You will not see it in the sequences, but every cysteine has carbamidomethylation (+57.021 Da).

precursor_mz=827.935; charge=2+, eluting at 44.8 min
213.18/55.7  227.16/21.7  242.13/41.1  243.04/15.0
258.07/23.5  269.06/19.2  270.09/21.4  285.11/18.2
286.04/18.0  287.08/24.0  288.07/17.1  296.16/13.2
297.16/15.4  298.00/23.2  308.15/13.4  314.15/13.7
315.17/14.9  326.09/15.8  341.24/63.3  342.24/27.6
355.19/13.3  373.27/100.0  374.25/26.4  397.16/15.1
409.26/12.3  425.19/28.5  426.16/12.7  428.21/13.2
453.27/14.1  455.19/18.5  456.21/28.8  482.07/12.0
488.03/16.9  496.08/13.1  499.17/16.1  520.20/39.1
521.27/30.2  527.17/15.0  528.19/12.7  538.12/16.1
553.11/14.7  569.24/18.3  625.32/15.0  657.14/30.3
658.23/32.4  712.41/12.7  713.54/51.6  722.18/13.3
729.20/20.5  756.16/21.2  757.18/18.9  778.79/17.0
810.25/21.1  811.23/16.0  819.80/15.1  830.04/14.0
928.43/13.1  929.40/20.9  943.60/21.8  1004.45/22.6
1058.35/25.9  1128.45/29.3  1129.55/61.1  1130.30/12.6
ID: VLQWAETGIHFPEK (99%)
Calculated mass: 1653.8515 Da
Share of listed intensity explained: 30%
Cleavages seen: 7 of 13
Protein: Uncharacterized N-acetyltransferase YesJ (yesJ, O31513)
Position in protein: 124-137
Neutral mass: 1653.855 Da
Residues whose order the peaks leave open: V1-L2, A5-E6, T7-I9, P12-K14
Peak labels:
213.18 → b2
258.07 → y2-H2O
341.24 → b3
355.19 → y3-H2O
373.27 → y3
374.25 → y3 isotope
520.20 → y4
527.17 → b4
657.14 → y5
658.23 → y11(2+)
928.43 → y8
1128.45 → y10

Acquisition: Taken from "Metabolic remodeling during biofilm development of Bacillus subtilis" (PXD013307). The origin of the sample is Bacillus subtilis subsp. subtilis NCIB 3610 = ATCC 6051 = DSM 10. Experimental condition: strain: NCIB 3610; material: pellicle biofilm cells; time: 32 h. Proteolysis was carried out with trypsin. Frag. method: HCD. The fragment scans are low resolution (about ±0.5 m/z).